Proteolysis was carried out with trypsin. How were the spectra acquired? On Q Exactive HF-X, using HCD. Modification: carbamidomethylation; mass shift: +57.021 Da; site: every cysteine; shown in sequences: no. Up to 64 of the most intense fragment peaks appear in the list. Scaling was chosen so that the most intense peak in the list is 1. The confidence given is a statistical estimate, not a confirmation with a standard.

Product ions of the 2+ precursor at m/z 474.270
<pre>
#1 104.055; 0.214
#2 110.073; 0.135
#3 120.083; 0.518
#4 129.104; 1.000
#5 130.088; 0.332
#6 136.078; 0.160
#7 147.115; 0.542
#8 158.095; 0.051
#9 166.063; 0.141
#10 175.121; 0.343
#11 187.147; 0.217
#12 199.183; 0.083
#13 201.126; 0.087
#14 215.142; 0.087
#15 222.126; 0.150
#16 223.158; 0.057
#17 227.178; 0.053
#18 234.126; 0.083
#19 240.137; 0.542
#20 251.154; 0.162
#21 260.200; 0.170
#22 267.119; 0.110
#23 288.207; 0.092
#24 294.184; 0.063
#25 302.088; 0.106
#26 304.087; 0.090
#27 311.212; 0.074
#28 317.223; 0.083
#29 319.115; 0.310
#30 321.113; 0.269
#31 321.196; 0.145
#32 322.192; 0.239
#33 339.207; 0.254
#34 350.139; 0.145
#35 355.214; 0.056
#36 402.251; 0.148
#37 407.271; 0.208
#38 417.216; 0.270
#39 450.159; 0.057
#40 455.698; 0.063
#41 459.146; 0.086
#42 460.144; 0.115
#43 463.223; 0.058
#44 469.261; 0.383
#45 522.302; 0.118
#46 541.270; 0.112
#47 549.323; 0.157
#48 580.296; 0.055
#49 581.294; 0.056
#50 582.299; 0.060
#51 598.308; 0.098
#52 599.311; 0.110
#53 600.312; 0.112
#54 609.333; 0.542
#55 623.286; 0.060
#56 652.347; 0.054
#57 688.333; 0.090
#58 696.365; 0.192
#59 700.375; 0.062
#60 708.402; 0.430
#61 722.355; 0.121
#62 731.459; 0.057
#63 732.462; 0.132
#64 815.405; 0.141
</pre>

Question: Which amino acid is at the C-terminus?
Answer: Lysine, i.e. K.

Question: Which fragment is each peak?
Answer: [(147.115, "y1"), (260.200, "y2"), (407.271, "y3"), (522.302, "y4"), (609.333, "y5"), (708.402, "y6"), (240.137, "b2"), (339.207, "b3"), (541.270, "b5"), (688.333, "b6"), (129.104, "y1-18"), (130.088, "y1-17"), (222.126, "b2-18"), (321.196, "b3-18"), (311.212, "a3"), (350.139, "int. SDF"), (463.223, "int. SDFL"), (120.083, "Imm-F")]

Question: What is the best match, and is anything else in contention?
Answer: (pyro)-QKVSDFLK
Assignment confidence: 0.99

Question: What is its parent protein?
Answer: Pyruvate dehydrogenase E1 component subunit alpha (pdhA, A0A2R8A0V9, Carnobacterium divergens), residues 340 to 347 (other genes whose proteins hold it: 1).

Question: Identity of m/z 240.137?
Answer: It is b2 at m/z 240.137: the first 2 residues (QK), charge 1+.

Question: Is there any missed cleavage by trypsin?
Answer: Missed sites: 1, after K2.

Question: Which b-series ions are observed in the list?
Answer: b2, b3, b5 and b6.